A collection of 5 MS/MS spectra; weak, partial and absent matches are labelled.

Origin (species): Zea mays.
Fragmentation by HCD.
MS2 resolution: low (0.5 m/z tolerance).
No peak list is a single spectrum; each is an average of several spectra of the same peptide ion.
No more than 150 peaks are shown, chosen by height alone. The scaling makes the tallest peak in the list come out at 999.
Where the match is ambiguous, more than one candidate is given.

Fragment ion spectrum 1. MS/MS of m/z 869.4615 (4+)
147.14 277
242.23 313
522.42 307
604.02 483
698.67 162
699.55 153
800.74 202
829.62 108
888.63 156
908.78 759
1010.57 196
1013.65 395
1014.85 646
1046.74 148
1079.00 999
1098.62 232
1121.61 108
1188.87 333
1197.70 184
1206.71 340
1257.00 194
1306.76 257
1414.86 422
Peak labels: y18++ = 908.78, y20++ = 1014.85, y13 = 1414.86, y29+++ = 1013.65, y24++ = 1188.87, b2 = 242.23, y1 = 147.14, y25++ = 1257.00
Candidate: KLPVVVYYHGGAYVIGSAADPMTHGYLNALVAK [90%]

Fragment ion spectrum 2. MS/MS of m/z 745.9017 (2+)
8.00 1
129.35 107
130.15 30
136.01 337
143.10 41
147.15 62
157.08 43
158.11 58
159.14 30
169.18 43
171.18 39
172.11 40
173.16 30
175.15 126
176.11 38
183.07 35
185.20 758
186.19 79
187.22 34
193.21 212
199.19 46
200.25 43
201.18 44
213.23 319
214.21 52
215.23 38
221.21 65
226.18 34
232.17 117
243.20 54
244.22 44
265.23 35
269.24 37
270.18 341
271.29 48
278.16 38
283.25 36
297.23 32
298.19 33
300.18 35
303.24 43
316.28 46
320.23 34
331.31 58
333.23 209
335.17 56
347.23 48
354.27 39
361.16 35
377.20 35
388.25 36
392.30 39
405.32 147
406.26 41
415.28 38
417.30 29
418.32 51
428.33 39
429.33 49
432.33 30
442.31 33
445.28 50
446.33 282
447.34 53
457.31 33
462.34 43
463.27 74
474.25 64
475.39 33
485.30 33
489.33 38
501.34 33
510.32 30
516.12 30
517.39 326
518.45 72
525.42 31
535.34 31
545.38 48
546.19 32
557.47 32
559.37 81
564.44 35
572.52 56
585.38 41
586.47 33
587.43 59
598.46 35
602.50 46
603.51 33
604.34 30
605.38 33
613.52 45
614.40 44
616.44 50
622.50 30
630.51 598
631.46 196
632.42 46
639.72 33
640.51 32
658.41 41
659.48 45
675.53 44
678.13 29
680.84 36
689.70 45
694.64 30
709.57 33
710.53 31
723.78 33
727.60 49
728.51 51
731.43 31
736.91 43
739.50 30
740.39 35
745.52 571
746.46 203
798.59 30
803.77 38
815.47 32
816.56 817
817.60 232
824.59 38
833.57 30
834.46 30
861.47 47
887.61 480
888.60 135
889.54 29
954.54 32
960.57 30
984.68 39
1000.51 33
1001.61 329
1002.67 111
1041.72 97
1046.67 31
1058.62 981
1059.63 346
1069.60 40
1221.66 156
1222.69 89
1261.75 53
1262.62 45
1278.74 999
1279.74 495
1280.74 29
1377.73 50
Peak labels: y13 = 1278.74, y11 = 1058.62, y8 = 816.56, a2 = 185.20, y6 = 630.51, y13 iso1 = 1279.74, y9 = 887.61, y11 iso1 = 1059.63, b3 = 270.18, imm(Y) = 136.01, y10 = 1001.61, y5 = 517.39, b2 = 213.23, y4 = 446.33, y8 iso1 = 817.60, y3 = 333.23, y6 iso1 = 631.46, y12 = 1221.66, a4 = 405.32, y9 iso1 = 888.60, y1 = 175.15, y2 = 232.17, y10 iso1 = 1002.67, y12 iso1 = 1222.69, y5 iso1 = 518.45, b6-NH3 = 587.43, y1-NH3 = 158.11, y4 iso1 = 447.34, y14 = 1377.73, y4-NH3 = 429.33, b9 = 861.47, y3-NH3 = 316.28, a5 = 462.34, b7-NH3 = 658.41, y4-H2O = 428.33, b4-H2O = 415.28, y8-H2O = 798.59
Candidate: IVGYGNAADLALTGR [99%]

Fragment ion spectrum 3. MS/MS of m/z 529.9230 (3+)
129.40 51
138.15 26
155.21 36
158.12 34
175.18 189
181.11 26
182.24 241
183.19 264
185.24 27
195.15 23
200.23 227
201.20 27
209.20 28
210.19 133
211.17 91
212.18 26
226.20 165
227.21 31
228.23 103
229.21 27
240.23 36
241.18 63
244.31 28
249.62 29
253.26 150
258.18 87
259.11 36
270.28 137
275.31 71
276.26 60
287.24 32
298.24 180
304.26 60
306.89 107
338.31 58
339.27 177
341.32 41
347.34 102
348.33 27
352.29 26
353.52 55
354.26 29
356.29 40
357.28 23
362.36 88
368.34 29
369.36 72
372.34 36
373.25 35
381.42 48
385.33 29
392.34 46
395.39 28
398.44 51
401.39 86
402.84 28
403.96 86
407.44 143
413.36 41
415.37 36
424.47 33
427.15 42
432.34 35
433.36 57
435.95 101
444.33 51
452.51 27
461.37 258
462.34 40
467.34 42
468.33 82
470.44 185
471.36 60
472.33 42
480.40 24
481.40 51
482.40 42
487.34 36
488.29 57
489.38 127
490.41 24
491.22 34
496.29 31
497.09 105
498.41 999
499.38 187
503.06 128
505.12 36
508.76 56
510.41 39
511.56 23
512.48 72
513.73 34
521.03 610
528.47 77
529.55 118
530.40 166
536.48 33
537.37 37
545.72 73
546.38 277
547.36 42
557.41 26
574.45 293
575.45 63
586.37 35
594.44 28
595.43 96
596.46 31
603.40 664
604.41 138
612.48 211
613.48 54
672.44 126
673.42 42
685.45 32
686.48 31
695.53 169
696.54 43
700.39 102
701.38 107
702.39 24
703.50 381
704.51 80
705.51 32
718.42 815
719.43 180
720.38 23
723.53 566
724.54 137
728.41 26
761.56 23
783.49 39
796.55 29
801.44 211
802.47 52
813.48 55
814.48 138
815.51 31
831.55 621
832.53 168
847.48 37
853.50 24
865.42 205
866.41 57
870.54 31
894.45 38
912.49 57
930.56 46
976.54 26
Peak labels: b4 = 498.41, y7 = 718.42, y6 = 603.40, b6 = 723.53, y5 = 546.38, y8 = 865.42, y1 = 175.18, b4 iso1 = 499.38, a4 = 470.44, y7 iso1 = 719.43, b5++ = 298.24, a6 = 695.53, b2-NH3 = 253.26, y6 iso1 = 604.41, b6 iso1 = 724.54, b2 = 270.28, y4 = 489.38, y7-NH3 = 701.38, b7++ = 435.95, b5 = 595.43, b6++ = 362.36, b3 = 369.36, y2 = 304.26, y8 iso1 = 866.41, y5 iso1 = 547.36, a3 = 341.32, y3 = 432.34, b5 iso1 = 596.46, b7 = 870.54, y7-NH3 iso1 = 702.39, y4 iso1 = 490.41
Candidate: IRVEPQM[Oxidation]N[Deamidated]GGGQER [99%]

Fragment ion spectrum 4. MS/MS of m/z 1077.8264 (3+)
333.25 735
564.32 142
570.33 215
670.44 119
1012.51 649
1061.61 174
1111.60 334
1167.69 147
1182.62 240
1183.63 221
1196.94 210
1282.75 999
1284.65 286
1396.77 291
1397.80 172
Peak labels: y3 = 333.25, y10 = 1012.51, y11 = 1111.60, y14 = 1396.77, y12 = 1182.62, y12 iso1 = 1183.63, b5 = 570.33, y24++ = 1196.94, y14 iso1 = 1397.80, b11++ = 564.32
Candidate: FYDSGVLGGAC[Carbamidomethyl]GTDLNHAITAVGYGTAN[Deamidated]DGTR [60%]

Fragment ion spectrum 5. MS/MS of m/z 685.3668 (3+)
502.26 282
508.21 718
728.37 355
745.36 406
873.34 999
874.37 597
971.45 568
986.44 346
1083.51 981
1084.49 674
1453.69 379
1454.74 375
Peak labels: y6 = 873.34, y8 = 1083.51, y3 = 508.21, y8 iso1 = 1084.49, y6 iso1 = 874.37, b9 = 971.45, y12 = 1453.69, y12 iso1 = 1454.74, y7 = 986.44, b4 = 502.26
Candidate: KPIYVPEGSPIEVHFWR [90%]